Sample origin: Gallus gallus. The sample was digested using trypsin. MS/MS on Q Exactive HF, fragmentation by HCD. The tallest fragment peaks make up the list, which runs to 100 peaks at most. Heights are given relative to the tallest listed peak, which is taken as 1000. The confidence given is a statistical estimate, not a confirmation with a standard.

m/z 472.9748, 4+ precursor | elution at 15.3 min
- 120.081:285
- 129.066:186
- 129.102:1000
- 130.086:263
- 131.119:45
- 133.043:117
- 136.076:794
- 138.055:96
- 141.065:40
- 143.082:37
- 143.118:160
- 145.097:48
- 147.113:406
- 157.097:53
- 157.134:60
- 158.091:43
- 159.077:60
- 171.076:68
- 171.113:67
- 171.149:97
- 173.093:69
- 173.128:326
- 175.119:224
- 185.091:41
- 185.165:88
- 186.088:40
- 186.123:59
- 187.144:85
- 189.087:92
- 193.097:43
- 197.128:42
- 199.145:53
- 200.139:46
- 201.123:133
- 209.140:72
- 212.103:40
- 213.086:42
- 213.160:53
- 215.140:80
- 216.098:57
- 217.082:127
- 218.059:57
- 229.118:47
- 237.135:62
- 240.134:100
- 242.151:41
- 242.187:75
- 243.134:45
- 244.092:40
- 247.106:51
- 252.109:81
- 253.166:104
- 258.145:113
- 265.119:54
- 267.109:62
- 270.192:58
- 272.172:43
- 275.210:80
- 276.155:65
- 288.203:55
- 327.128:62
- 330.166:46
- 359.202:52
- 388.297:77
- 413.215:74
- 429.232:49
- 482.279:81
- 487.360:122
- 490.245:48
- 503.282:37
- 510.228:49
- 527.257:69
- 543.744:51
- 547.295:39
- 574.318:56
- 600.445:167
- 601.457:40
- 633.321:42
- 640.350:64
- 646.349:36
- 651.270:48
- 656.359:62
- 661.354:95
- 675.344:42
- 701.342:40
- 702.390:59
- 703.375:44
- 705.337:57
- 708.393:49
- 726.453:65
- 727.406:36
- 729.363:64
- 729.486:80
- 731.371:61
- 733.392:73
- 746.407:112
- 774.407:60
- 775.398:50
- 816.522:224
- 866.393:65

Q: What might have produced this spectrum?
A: LRPDC[+57.0215]SHYGYLNHEK, firm, 99%

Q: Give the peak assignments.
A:
129.102: y1-H2O
130.086: y1-NH3
133.043: immonium C(cam)
136.076: immonium Y
147.113: y1
175.119: b3-H2O 2+
253.166: b2-NH3
258.145: y2-H2O
270.192: b2
276.155: y2
413.215: y3
510.228: y4-NH3
527.257: y4
543.744: b9 2+
866.393: b7

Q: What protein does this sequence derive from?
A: Unconventional myosin-Ia (MYO1A, P47807), residues 221 to 235.

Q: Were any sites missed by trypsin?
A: No, none.